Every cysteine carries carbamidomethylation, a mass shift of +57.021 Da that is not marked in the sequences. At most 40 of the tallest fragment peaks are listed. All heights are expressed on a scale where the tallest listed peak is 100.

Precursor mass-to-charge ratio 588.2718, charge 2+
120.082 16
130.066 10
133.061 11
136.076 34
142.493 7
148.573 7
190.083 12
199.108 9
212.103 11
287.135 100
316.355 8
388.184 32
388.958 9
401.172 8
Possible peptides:
#1 GTAYTFFTPGN, 85%
#2 something else, 15%
Modifications: none | Formula: C55H74N12O17 | Bond coverage: 4 of 10 | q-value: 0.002 | Protein match: Probable ATP-dependent RNA helicase DDX17 (DDX17, Q92841) | Protein positions: 516-526 | Organism: Homo sapiens | Neutral mass: 1174.529 Da | Specificity: one end was not made by the enzyme
Peak identities: y3 at 287.135 | Y immonium at 136.076 | y4 at 388.184 | F immonium at 120.082 | y2 at 190.083 | b3-H2O at 212.103 | y1 at 133.061 | int. TP at 199.108

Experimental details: Species sampled: Homo sapiens. Sample conditions: strain: HEK293T; material: cell lysate immunoprecipitate; genotype: overexpression of tagged ZMYND8, ubiquitin and SPOP. enzyme=trypsin. The instrument in this experiment was LTQ Orbitrap Elite. Where isotope peaks gave a fragment's charge, it was converted to its singly charged m/z.